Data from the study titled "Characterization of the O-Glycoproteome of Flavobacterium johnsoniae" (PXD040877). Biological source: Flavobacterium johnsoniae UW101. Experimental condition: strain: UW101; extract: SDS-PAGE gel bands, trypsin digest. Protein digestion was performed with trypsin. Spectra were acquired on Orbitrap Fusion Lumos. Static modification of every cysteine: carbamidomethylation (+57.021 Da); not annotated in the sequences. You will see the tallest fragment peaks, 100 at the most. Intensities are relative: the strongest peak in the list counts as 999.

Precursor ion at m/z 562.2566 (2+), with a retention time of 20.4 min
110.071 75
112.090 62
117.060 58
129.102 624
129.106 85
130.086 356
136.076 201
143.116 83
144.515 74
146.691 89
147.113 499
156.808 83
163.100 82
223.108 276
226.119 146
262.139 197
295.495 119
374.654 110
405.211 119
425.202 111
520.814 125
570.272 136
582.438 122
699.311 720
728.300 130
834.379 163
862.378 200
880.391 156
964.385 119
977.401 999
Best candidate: SYRYEYDK
Confidence: 99%
Modifications: none
Formula: C51H70N12O17
Precursor error: +0.4 ppm
Explained intensity: 71%
Backbone bonds with an ion: 4 of 7
Neutral mass: 1122.499 Da
Order taken from the database: S1-Y4
Explained peaks: 977.401: b7; 699.311: b5; 129.102: y1-H2O; 147.113: y1; 130.086: y1-NH3; 223.108: a2; 136.076: immonium Y; 862.378: b6; 262.139: y2; 834.379: a6; 570.272: b4; 425.202: y3